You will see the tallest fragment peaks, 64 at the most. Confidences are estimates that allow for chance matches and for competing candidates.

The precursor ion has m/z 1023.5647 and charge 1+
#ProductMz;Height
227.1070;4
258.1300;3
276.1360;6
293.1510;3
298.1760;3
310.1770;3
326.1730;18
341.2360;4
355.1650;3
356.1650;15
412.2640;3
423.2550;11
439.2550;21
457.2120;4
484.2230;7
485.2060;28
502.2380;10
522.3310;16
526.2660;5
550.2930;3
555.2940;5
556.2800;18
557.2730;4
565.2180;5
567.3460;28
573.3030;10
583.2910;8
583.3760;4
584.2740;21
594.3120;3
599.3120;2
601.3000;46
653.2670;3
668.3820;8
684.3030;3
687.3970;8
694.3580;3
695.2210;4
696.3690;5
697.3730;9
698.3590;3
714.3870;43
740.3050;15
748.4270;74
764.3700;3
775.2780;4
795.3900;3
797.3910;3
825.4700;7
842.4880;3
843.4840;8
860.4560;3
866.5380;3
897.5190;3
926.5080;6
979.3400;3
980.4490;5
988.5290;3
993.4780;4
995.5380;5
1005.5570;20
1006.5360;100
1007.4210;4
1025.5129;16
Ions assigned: 1006.54 parent-NH3; 748.43 y6; 601.30 b5; 714.39 b6; 567.35 int. PEVIK; 485.21 b4-NH3; 439.26 int. PEVI; 584.27 b5-NH3; 1005.56 parent-H2O; 326.17 int. PEV; 522.33 y4; 573.30 a5; 502.24 b4; 583.29 b5-H2O; 484.22 b4-H2O; 276.14 b2; 696.37 b6-H2O; 227.11 int. PE; 310.18 y2; 842.49 b7
Proposed peptide: QFPEVIKY
Reliability: firm
PTMs: none
Elemental formula: C50H74N10O13
Monoisotopic mass: 1022.5437 Da
Mass error: +13.4 ppm
Backbone bonds with an ion: 5 of 7
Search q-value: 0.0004
Protein match: Bromodomain adjacent to zinc finger domain protein 2A (BAZ2A, Q9UIF9)
Precursor neutral mass: 1022.557 Da

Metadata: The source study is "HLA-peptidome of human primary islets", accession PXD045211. Origin (species): Homo sapiens. The sample: material: pancreatic islets; clinical group: non-diabetic donor; treatment: none (untreated); extract: HLA class I-bound peptides (W6/32 immunoprecipitation). Keep in mind that nobody digested this sample with a protease before measuring it. Spectrometer: timsTOF SCP.